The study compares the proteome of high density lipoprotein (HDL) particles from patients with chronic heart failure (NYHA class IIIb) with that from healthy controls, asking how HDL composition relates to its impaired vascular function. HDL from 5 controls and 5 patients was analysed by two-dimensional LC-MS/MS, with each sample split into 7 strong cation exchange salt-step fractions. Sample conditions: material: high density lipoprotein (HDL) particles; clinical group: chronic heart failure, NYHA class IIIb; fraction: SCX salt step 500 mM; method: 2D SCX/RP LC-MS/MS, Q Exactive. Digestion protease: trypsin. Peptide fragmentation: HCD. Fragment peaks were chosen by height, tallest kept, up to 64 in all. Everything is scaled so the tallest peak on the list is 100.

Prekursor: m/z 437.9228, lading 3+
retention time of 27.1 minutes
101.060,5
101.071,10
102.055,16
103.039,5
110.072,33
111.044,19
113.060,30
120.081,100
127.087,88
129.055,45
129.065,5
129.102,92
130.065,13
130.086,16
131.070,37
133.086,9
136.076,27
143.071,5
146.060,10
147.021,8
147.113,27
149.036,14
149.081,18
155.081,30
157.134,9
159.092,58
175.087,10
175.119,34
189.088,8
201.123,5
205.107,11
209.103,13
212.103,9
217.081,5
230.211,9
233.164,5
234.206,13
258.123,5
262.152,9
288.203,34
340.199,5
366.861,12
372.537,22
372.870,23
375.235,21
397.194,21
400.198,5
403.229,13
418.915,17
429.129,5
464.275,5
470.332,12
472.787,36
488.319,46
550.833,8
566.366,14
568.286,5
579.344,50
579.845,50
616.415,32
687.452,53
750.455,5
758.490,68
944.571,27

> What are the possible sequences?
GPGGVWAAKLISR
How sure: near certain, 99%

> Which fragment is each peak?
m/z 127.087: a2
m/z 155.081: b2
m/z 159.092: imm(W)
m/z 175.119: y1
m/z 212.103: b3
m/z 262.152: y2
m/z 375.235: y3
m/z 400.198: GGVW internal
m/z 418.915: y12+++
m/z 464.275: y8-NH3++
m/z 472.787: y8++
m/z 488.319: y4
m/z 550.833: y10++
m/z 568.286: PGGVWA internal
m/z 579.344: y11++
m/z 579.845: y11++ isotope
m/z 616.415: y5
m/z 687.452: y6
m/z 758.490: y7
m/z 944.571: y8